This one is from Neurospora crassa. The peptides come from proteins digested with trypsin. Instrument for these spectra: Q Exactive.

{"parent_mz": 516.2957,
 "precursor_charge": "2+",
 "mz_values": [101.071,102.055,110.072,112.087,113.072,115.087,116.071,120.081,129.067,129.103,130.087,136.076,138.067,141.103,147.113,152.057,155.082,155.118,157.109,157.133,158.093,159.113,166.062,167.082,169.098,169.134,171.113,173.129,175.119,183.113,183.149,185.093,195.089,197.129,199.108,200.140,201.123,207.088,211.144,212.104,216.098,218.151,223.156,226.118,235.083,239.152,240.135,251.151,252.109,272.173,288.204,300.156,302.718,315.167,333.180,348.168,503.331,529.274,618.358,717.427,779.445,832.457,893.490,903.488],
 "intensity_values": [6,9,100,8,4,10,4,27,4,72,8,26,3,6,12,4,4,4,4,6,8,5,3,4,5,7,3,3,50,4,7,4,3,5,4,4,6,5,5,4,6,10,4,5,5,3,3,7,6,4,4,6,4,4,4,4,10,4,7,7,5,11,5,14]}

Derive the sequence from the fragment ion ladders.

Precursor record: m/z 516.2957 | charge 2+ | neutral mass 1030.577 Da.

Here is the y series, read from the C-terminus and starting from water plus a proton (19.018):
y1 175.119: +156.101 = R
y 503.331: +328.212 = an unresolved gap
y 618.358: +115.027 = D
y 717.427: +99.069 = V
y 832.457: +115.030 = D
y 903.488: +71.031 = A
Going from the last y ion to the whole peptide (MH+): 128.10 = K

From a start of one proton (1.007), the b ions read from the N-terminal end:
b2 200.140: +199.133 = a gap consistent with A + K
b3 315.167: +115.027 = D

Putting the steps together: KADVD<gap 328.212>R. This is not a full sequence.

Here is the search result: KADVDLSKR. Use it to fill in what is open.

328.212 Da is LSK, whose residues add up to 328.211.
Peptide mass: 1030.577 Da (calculated).

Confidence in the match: 0.99
Ion assignments: 112.087 (imm. R-NH3); 157.109 (y1-H2O); 158.093 (y1-NH3); 175.119 (y1); 183.113 (b2-NH3); 199.108 (b4-NH3++); 200.140 (b2); 315.167 (b3); 503.331 (y4); 618.358 (y5); 717.427 (y6); 832.457 (y7); 903.488 (y8)